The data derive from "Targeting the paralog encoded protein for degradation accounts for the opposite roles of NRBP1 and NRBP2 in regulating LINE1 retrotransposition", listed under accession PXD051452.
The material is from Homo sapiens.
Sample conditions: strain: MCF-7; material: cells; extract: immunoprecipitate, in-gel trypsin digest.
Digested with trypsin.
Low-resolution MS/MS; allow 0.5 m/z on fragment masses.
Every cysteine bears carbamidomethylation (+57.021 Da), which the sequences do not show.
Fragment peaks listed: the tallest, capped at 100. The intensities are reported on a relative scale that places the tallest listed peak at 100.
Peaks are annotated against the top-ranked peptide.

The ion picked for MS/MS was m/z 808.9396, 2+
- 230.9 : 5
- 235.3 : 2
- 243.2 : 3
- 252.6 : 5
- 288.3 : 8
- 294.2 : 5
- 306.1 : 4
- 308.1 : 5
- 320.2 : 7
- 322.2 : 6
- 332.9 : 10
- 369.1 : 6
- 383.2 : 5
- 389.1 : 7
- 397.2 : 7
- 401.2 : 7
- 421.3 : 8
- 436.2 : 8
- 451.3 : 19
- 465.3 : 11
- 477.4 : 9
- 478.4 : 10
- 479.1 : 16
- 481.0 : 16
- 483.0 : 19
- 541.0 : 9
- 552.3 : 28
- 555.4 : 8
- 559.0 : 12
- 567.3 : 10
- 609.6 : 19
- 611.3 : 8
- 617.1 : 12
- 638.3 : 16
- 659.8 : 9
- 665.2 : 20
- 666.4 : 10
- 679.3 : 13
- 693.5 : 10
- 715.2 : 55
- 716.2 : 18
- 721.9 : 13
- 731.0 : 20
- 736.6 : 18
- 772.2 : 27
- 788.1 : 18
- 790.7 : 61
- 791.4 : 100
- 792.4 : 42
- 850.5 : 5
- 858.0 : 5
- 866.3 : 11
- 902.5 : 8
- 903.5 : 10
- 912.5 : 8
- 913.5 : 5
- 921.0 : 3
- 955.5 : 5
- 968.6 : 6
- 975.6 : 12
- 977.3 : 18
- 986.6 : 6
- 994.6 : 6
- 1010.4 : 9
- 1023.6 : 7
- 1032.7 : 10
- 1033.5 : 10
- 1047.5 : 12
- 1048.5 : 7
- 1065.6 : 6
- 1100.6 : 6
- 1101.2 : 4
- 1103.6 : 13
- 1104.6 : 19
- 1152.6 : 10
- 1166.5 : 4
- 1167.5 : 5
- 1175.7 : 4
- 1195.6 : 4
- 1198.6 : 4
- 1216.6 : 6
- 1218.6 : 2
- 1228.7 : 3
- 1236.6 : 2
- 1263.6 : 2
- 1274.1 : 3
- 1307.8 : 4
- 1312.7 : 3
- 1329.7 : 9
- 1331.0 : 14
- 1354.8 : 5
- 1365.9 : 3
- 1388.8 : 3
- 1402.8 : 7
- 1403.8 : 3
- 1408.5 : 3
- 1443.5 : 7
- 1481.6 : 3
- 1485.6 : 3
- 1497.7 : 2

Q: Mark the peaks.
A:
- b4-H2O, 383.2
- b4, 401.2
- y3, 451.3
- y4, 552.3
- b6-H2O, 567.3
- y5, 715.2
- y5+i, 716.2
- y12^2, 721.9
- b9, 902.5
- y8, 1032.7
- b10-H2O, 1047.5
- b10-H2O+i, 1048.5
- b10, 1065.6
- y9, 1103.6
- b11, 1166.5
- y10-H2O, 1198.6
- y10, 1216.6
- y11 or b12, 1329.7

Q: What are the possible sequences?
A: SSILIAM[Oxidation]AVYTYLR
Probability correct: 99%

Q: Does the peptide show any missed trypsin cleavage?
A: Zero missed sites.

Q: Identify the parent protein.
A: Integrator complex subunit 3 (INTS3, Q68E01), residues 202 to 215.

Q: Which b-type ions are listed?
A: b4, b9, b10 and b11.